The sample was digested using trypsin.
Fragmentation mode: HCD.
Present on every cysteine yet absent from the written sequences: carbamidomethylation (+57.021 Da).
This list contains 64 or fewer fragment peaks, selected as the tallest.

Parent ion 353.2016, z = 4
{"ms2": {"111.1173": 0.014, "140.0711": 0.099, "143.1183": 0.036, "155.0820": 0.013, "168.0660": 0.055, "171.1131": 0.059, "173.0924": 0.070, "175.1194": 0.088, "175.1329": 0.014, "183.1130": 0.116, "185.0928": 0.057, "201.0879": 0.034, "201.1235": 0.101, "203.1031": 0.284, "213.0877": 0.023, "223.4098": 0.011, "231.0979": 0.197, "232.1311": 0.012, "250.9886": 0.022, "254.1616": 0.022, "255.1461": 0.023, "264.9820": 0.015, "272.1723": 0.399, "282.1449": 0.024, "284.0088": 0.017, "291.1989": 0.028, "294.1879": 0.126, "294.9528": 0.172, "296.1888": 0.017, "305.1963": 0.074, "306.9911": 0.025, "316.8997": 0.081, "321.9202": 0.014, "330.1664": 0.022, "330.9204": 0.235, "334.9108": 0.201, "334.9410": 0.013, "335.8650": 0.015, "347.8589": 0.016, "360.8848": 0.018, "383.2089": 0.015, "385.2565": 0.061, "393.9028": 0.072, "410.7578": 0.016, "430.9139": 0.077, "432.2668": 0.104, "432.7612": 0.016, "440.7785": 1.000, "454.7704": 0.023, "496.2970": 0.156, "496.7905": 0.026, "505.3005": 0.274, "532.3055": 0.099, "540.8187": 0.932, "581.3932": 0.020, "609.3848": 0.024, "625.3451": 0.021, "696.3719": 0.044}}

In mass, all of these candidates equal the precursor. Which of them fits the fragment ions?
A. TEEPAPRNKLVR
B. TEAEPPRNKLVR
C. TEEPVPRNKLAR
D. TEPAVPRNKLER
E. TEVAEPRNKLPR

Option E, TEVAEPRNKLPR. Totals of matched b and y ions: 3 for A, 3 for B, 3 for C, 3 for D and 11 for E.

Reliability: 99%
Assignments: 440.7785 (y7^2), 540.8187 (y9^2), 272.1723 (y2), 203.1031 (a2), 505.3005 (y8^2), 231.0979 (b2), 496.2970 (y8-18^2), 294.1879 (y7^3), 432.2668 (y7-17^2), 532.3055 (y9-17^2), 175.1194 (y1), 393.9028 (y10^3), 173.0924 (int. AE-28), 385.2565 (y3), 171.1131 (int. VA), 143.1183 (int. VA-28), 201.0879 (int. AE), 496.7905 (y8-17^2), 609.3848 (int. PRNKL), 255.1461 (y2-17), 213.0877 (b2-18), 254.1616 (y2-18), 330.1664 (b3), 360.8848 (y9^3)